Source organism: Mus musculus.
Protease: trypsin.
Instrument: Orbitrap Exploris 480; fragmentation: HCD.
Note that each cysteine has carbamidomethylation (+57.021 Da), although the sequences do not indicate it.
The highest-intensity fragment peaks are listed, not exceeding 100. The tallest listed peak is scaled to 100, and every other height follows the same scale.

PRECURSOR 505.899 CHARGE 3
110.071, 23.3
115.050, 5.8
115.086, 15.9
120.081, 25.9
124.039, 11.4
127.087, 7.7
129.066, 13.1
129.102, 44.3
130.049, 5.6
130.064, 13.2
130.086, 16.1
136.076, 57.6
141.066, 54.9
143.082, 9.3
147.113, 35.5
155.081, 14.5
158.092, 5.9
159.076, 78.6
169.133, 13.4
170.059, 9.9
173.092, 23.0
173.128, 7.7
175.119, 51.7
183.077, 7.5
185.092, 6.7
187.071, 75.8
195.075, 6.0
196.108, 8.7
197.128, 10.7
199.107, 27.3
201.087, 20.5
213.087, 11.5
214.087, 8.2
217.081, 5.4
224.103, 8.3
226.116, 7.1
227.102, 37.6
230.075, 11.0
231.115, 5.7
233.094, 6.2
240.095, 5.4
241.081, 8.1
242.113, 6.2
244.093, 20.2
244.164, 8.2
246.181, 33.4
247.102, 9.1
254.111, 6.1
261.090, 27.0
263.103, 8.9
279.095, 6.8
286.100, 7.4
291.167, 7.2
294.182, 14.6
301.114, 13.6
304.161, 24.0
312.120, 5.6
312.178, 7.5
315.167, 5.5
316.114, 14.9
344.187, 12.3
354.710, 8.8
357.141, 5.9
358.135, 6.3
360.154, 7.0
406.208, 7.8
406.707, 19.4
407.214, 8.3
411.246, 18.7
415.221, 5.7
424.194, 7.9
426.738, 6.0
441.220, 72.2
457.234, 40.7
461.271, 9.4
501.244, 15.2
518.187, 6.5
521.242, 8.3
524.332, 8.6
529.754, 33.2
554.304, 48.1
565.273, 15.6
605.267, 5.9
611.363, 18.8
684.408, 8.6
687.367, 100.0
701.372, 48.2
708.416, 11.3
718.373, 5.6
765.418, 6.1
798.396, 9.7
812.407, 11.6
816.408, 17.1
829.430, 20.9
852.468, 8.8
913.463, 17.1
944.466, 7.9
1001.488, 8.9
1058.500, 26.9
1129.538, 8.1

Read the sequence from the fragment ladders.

In neutral form, the 3+ precursor at m/z 505.899 has a mass of 1514.675 Da.

We read the y series from the C-terminus, starting from water plus a proton (19.018):
y1 175.119: +156.101 = R
y2 304.161: +129.042 = E
y3 441.220: +137.059 = H
y4 554.304: +113.084 = L/I
y5 701.372: +147.068 = F
y6 829.430: +128.058 = Q
y7 944.466: +115.036 = D
y8 1001.488: +57.022 = G
y9 1058.500: +57.012 = G
y10 1129.538: +71.038 = A
From the end of the y ladder to the whole peptide (MH+): 386.14 = a gap, not read here

b-ion series, N-terminus onward, starting at 1.007 (a proton):
b? 187.071: +186.064 = a gap that may be W, or A + D, or E + G (this step gives no order)
b? 316.114: +129.043 = E

Between the cleavages of b 316.114 and y 1129.538, by the precursor mass: 71.04 = A

Reading, N- to C-terminus: [186.064]EAAGGDQFLHER (unresolved stretches are given as masses). Leu and Ile weigh the same, so both are written L.

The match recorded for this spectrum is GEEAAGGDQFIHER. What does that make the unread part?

- GE: calculated 186.064, observed 186.064
Total: 1514.675 Da calculated, 1514.675 Da from the precursor.

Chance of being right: 0.99
Ion assignments: 110.07 -> H immonium; 120.08 -> F immonium; 158.09 -> y1-NH3; 159.08 -> a2; 175.12 -> y1; 187.07 -> b2; 230.08 -> internal-GGD; 301.11 -> internal-GDQ; 304.16 -> y2; 316.11 -> b3; 358.14 -> internal-GGDQ; 406.71 -> y6-NH3²⁺; 415.22 -> y6²⁺; 424.19 -> y3-NH3; 441.22 -> y3; 501.24 -> y8²⁺; 521.24 -> y9-NH3²⁺; 529.75 -> y9²⁺; 554.30 -> y4; 565.27 -> y10²⁺; 701.37 -> y5; 812.41 -> y6-NH3; 829.43 -> y6; 944.47 -> y7; 1001.49 -> y8; 1058.50 -> y9; 1129.54 -> y10
Another precursor seems to contribute: QEYDESGPSIVHR (3+), giving 312.18 -> y2; 411.25 -> y3; 524.33 -> y4; 611.36 -> y5; 708.42 -> y6; 852.47 -> y8